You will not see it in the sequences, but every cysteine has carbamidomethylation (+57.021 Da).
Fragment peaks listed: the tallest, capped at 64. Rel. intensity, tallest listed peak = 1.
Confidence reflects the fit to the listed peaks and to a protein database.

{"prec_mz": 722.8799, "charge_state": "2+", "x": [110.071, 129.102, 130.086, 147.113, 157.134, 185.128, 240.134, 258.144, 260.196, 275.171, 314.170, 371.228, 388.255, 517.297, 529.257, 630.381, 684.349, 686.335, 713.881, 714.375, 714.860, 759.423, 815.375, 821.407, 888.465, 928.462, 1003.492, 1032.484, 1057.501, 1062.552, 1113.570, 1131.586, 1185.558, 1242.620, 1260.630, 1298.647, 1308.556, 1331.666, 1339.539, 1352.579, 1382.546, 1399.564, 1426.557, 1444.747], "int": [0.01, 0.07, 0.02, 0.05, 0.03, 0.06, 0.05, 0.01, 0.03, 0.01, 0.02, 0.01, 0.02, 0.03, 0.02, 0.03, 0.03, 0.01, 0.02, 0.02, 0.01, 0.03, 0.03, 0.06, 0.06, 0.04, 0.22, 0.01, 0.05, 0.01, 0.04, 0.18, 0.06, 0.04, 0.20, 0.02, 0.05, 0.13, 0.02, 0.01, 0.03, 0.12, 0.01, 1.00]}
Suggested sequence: IAEKDEEIEQLK
ID confidence: high
Chemical formula: C62H105N15O24
Monoisotopic mass: 1443.7457 Da
Precursor error: -0.3 ppm
Backbone bonds with an ion: 11 of 11
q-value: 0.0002
Species: Homo sapiens
Neutral mass: 1443.745 Da
Stretches of unproven order: none
Peak identities: y1 147.113; y2 260.196; y3 388.255; y4 517.297; y5 630.381; y6 759.423; y7 888.465; y8 1003.492; y9 1131.586; y10 1260.630; y11 1331.666; b2 185.128; b3 314.170; b6 686.335; b7 815.375; b8 928.462; b9 1057.501; b9^2 529.257; b10 1185.558; b11 1298.647; y1-H2O 129.102; y1-NH3 130.086; y3-NH3 371.228; y9-H2O 1113.570; y10-H2O 1242.620; a2 157.134; precursor 1444.747; internal EK-H2O 240.134; internal EK 258.144

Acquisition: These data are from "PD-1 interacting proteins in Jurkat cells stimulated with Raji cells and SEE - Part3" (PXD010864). Biological source: Homo sapiens. Recorded for this sample: strain: Jurkat T cells with Raji B cells; material: cell lysate; extract: Strep-Tactin affinity purification of PD-1 complexes. The proteins underwent trypsin digestion. Instrument = Orbitrap Fusion Lumos. Fragment peaks have been charge-reduced to 1+ wherever their charge could be determined.